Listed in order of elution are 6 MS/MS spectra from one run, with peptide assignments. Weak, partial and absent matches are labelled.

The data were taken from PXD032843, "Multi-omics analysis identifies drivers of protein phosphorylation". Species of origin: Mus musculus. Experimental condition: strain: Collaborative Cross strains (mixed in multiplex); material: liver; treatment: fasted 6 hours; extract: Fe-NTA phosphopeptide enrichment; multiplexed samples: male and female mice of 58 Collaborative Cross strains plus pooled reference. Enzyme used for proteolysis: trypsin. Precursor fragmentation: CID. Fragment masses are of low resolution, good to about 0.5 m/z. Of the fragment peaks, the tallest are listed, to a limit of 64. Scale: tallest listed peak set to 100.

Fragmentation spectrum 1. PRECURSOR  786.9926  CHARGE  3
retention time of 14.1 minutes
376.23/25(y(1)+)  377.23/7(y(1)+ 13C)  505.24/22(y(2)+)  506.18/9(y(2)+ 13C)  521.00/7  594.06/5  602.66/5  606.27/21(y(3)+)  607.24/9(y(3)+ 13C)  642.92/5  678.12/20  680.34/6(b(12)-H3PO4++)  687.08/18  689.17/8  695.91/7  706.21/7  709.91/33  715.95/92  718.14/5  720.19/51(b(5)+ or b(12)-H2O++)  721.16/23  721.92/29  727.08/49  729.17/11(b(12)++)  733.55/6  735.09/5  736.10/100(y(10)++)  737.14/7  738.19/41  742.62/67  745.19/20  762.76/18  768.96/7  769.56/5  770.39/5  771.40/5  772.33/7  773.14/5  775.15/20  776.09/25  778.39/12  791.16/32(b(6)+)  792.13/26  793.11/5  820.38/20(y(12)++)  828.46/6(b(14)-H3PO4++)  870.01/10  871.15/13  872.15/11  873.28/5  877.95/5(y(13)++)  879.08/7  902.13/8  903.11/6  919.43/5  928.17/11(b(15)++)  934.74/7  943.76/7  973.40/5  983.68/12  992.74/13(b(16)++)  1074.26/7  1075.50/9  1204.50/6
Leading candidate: (tmt)-SNSSDAPGEES(ph)SS(ph)ETEK(tmt)
Confidence in the match: 0.50
Also possible: (tmt)-SNSSDAPGEESS(ph)S(ph)ETEK(tmt), 0.35; (tmt)-SNSSDAPGEES(ph)S(ph)SETEK(tmt), 0.10
The site of the modification is ambiguous.
Protein: Nucleolar RNA helicase 2 (Ddx21, Q9JIK5); Protein's organism: Mus musculus; Measured neutral mass: 2357.956 Da

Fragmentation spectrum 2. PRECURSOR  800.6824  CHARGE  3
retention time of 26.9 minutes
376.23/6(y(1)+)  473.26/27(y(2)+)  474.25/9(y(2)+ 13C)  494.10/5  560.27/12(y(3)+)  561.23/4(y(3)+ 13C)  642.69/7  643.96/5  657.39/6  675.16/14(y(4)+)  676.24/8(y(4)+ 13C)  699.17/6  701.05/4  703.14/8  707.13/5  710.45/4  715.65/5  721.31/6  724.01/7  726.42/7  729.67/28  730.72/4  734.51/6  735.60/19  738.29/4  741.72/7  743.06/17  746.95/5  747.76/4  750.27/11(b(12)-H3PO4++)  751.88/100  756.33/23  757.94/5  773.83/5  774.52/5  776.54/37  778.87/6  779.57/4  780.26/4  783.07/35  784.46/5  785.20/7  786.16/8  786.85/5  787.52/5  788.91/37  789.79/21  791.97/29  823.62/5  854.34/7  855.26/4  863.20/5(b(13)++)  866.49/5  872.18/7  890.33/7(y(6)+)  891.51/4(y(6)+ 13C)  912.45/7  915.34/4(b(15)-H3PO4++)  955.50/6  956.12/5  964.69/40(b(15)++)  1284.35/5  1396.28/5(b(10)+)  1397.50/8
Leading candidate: (tmt)-SASS(ph)DTS(ph)EELNSQDSPK(tmt)
Confidence in the match: 0.15
Also possible: (tmt)-SAS(ph)SDTS(ph)EELNSQDSPK(tmt), 0.10; (tmt)-SAS(ph)S(ph)DTSEELNSQDSPK(tmt), 0.10; (tmt)-SASSDT(ph)S(ph)EELNSQDSPK(tmt), 0.05
The site of the modification is ambiguous.
Measured neutral mass: 2399.025 Da

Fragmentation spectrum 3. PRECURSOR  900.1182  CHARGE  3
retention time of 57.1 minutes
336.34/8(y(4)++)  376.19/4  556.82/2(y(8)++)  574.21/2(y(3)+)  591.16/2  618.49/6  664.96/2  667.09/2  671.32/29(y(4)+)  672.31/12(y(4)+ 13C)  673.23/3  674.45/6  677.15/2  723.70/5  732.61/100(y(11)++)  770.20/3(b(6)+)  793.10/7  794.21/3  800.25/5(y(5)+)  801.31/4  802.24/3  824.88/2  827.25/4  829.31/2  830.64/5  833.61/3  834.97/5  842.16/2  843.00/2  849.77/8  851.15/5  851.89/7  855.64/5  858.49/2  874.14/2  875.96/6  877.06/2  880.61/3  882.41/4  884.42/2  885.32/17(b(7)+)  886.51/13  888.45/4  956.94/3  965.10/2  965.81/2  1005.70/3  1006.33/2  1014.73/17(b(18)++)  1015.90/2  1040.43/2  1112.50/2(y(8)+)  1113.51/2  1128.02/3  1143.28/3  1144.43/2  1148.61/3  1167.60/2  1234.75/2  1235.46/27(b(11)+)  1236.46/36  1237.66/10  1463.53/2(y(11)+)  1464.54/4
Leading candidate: (tmt)-SSPPATDPGPVPSS(ph)PSQEPPTK(tmt)
Confidence in the match: 0.85
Also possible: (tmt)-SSPPATDPGPVPS(ph)SPSQEPPTK(tmt), 0.10
The site of the modification is ambiguous.
Mods: a TMT 6/10/11-plex tag on the N-terminus, phosphorylation on S14 and a TMT 6/10/11-plex tag on K22; Elemental formula: C109[13C]8H187N26[15N]2O42P; Theoretical neutral mass: 2697.3304 Da; Protein: UBX domain-containing protein 1 (Ubxn1, Q922Y1); Protein's organism: Mus musculus; Measured neutral mass: 2697.333 Da

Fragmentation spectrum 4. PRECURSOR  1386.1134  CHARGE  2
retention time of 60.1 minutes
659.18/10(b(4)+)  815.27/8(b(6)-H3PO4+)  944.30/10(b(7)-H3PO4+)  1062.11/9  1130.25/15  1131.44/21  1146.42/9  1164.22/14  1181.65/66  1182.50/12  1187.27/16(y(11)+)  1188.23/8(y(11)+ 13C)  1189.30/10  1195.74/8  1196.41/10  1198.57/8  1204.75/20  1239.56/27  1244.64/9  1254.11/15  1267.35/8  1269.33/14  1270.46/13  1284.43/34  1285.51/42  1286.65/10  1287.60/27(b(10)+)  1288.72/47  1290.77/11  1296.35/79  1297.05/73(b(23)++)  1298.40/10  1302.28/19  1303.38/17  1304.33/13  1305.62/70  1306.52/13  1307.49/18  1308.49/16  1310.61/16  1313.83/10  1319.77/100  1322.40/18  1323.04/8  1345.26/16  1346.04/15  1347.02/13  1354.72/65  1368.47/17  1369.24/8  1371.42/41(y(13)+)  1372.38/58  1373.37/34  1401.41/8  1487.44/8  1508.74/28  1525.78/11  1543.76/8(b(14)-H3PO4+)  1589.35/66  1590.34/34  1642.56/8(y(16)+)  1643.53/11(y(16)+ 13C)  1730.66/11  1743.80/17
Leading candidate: (tmt)-TLSQS(ph)SESGTLPSGPPGHTM(ox)EVSC(cam)
Confidence in the match: 0.35
Also possible: (tmt)-TLSQSS(ph)ESGTLPSGPPGHTM(ox)EVSC(cam), 0.20; (tmt)-TLSQSSES(ph)GTLPSGPPGHTM(ox)EVSC(cam), 0.15; (tmt)-TLS(ph)QSSESGTLPSGPPGHTM(ox)EVSC(cam), 0.15
The site of the modification is ambiguous.
Protein: Protein NDRG2 (Ndrg2, Q9QYG0); Protein's organism: Mus musculus; Measured neutral mass: 2770.212 Da

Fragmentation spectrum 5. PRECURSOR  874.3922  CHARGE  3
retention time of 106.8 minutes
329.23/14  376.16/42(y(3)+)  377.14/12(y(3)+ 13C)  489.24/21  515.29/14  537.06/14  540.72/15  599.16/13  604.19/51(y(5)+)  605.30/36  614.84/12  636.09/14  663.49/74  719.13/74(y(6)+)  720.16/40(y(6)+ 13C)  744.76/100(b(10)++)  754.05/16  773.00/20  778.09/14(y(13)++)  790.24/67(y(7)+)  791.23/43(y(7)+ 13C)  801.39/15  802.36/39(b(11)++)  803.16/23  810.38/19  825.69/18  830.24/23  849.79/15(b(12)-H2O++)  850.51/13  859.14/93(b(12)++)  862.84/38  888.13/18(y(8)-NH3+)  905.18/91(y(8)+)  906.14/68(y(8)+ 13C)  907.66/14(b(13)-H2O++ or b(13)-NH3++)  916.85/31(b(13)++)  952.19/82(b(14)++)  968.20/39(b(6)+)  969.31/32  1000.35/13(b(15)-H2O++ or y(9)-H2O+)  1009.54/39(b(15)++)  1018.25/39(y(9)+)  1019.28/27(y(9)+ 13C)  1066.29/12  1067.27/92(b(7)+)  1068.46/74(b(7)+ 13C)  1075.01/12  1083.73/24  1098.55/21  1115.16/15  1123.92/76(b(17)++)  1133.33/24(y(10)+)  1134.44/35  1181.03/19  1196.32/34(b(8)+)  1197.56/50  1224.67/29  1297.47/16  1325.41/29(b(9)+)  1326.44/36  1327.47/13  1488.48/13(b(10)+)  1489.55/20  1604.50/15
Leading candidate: (tmt)-VWTS(ph)GQVEEYDLDADDINSR
Confidence in the match: 0.70
Also possible: (tmt)-VWT(ph)SGQVEEYDLDADDINSR, 0.30
The site of the modification is ambiguous.
Protein: Aquaporin-1 (Aqp1, Q02013); Protein's organism: Mus musculus; Measured neutral mass: 2620.155 Da

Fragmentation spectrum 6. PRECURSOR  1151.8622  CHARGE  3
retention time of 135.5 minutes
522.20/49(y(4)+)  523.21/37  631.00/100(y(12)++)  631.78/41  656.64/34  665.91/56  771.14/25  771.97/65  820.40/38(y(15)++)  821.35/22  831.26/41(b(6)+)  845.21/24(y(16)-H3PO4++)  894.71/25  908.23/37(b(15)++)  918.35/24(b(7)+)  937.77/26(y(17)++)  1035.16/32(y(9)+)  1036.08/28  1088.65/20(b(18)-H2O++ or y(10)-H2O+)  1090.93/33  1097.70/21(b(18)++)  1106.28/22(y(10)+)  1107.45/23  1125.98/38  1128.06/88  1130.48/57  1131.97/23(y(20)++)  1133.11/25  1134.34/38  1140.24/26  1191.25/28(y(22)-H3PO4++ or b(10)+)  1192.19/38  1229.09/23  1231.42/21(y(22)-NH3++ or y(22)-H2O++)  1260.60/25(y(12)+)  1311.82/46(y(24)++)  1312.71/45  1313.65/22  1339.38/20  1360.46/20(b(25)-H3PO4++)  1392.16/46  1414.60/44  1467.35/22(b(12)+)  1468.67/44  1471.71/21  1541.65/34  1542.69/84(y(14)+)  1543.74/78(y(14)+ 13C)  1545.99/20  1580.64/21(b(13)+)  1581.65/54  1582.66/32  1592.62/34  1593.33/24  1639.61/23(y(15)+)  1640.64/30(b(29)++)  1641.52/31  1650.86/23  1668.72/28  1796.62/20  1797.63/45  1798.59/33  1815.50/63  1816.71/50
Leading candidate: (tmt)-GGEATWSGSEFEISFPDS(ph)PGAQAQADHLPR
Confidence in the match: 0.90
Mods: a TMT 6/10/11-plex tag on the N-terminus and phosphorylation on S18; Elemental formula: C145[13C]4H219N39[15N]O53P; Theoretical neutral mass: 3452.5513 Da; Protein: Golgi reassembly-stacking protein 1 (Gorasp1, Q91X51); Protein's organism: Mus musculus; Measured neutral mass: 3452.565 Da